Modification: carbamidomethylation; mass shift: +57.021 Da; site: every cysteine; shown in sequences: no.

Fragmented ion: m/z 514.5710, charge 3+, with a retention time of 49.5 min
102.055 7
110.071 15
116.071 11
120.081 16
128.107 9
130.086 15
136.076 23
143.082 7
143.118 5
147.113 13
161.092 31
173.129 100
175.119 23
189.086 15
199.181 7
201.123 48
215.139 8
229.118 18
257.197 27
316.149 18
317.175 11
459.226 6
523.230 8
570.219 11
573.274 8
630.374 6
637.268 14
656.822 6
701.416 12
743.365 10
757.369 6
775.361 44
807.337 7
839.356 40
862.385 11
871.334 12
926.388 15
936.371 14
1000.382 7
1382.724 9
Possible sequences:
1) SIDIIESM[Oxidation]NSM[Oxidation]NR (confidence 0.99)
Mods: oxidation on M8 and oxidation on M11 | Molecular formula: C60H104N18O25S2 | Precursor mass error: +3.3 ppm | Intensity explained: 37% | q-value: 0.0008 | Protein: Male fertility factor kl3 (kl-3, A8Y5B7) | Taxon: Drosophila melanogaster | Observed mass: 1540.691 Da | Order not shown by the fragments: S1-I2, S7-M8, S10-N12
Peaks accounted for: {"102.055": "Imm-E", "173.129": "a2", "175.119": "y1", "201.123": "b2", "316.149": "b3", "523.230": "y4", "573.274": "y5-CH4SO", "637.268": "y5", "807.337": "y7-CH4SO", "871.334": "y7", "1000.382": "y8"}

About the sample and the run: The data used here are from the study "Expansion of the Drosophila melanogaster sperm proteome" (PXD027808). The sample is from Drosophila melanogaster. Experimental condition: strain: w1118; material: sperm from seminal vesicles; time: 7 days old; medium: cornmeal medium. enzyme=trypsin. Run on Q Exactive.